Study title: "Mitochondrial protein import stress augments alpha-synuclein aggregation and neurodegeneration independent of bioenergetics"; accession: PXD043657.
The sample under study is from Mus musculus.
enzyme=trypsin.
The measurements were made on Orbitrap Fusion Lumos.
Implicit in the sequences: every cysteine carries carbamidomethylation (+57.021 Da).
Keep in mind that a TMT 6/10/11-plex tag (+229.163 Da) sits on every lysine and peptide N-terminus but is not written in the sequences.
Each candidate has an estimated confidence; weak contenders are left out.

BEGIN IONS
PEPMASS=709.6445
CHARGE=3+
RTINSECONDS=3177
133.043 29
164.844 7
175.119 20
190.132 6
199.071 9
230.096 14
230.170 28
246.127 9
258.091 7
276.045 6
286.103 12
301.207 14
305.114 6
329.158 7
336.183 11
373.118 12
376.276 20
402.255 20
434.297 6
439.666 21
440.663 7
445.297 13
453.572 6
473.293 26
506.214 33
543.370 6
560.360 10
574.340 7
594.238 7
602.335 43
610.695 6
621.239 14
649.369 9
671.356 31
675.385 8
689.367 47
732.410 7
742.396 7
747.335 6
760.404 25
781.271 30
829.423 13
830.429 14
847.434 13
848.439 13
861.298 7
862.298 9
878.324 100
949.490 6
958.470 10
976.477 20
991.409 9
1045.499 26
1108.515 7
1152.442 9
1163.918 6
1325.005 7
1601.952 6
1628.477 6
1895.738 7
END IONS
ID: ATAESASECLPCDCNGR
Estimated probability: 99%
Alternatives: nothing close
Molecular formula: C79[13C]4H136N25[15N]O33S3
Calculated monoisotopic mass: 2125.9030 Da
Error: +4.1 ppm
Share of listed intensity explained: 73%
Cleavages seen: 14 of 16
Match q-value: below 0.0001
From protein: Laminin subunit gamma-1 (Lamc1, F8VQJ3)
Protein positions: 329-345
Species: Mus musculus
Observed mass: 2125.912 Da
Explained peaks: 133.043 imm. C(cam), 175.119 y1, 230.096 int(PC-CO), 230.170 whole tag, 258.091 int(PC), 301.207 b1, 329.158 y3-NH3, 373.118 int(PCD), 402.255 b2, 439.666 y7++, 445.297 a3, 473.293 b3, 506.214 y4, 574.340 a4, 602.335 b4, 621.239 y5, 671.356 b5-H2O, 689.367 b5, 732.410 a6, 742.396 b6-H2O, 760.404 b6, 781.271 y6, 829.423 b7-H2O, 830.429 b7-H2O M+1, 847.434 b7, 848.439 b7 M+1, 861.298 y7-NH3, 878.324 y7, 958.470 b8-H2O, 976.477 b8, 991.409 y8